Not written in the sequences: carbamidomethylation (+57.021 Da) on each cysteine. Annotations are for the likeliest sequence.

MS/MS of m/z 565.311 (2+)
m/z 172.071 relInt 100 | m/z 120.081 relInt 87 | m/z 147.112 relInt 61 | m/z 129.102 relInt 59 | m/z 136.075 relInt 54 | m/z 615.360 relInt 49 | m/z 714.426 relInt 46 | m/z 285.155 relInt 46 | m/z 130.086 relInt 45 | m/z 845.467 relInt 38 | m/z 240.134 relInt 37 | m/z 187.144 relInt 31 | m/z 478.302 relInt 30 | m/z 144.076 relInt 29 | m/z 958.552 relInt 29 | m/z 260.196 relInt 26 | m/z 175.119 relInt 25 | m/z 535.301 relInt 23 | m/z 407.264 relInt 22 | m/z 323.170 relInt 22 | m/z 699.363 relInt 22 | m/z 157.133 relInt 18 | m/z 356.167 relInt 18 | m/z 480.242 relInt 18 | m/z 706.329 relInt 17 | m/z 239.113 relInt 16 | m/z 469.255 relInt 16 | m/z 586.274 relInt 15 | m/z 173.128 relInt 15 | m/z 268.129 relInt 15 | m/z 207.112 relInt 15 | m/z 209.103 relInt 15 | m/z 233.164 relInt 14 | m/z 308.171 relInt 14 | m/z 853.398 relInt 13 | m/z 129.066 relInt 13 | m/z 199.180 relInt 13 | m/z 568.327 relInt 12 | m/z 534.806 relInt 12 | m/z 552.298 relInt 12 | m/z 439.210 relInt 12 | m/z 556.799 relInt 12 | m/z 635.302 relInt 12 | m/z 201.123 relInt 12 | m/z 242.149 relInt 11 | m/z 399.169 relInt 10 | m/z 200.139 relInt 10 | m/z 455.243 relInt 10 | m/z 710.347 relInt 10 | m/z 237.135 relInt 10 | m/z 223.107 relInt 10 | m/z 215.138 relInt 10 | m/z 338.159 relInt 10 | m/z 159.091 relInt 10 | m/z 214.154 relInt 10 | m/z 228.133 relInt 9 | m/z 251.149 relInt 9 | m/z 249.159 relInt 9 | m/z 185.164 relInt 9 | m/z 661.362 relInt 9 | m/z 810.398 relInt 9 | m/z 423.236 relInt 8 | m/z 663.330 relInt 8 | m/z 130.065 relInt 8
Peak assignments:
y_1	147.112
y_2	260.196
y_3	407.264
y_4	478.302
y_5	615.360
y_6	714.426
y_7	845.467
y_7^2	423.236
y_8	958.552
b_1	172.071
b_2	285.155
y_1-18	129.102
y_1-17	130.086
b_2-17	268.129
b_3-17	399.169
b_6-17	706.329
b_7-17	853.398
a_1	144.076
parent-17^2	556.799
int(HA)	209.103
int(VH)	237.135
int(VHA)	308.171
int(MVHA)	439.210
int(HAFI)	469.255
imm(F)	120.081
Call: (carb)-QLMVHAFIK, probability 99%
Mods: carbamylation on the N-terminus; Theoretical neutral mass: 1128.6114 Da; Share of listed intensity explained: 58%; Bond coverage: 8 of 8; Protein match: Dual specificity mitogen-activated protein kinase kinase 1 (MAP2K1, Q02750); Taxon: Homo sapiens; Neutral mass: 1128.607 Da

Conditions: Taxonomy: Homo sapiens. Sample details: run type: fraction series; strain: HEK293; material: cells; dose: 1 mg peptide; fraction: 06. The protease here was trypsin. The method of fragmentation was HCD.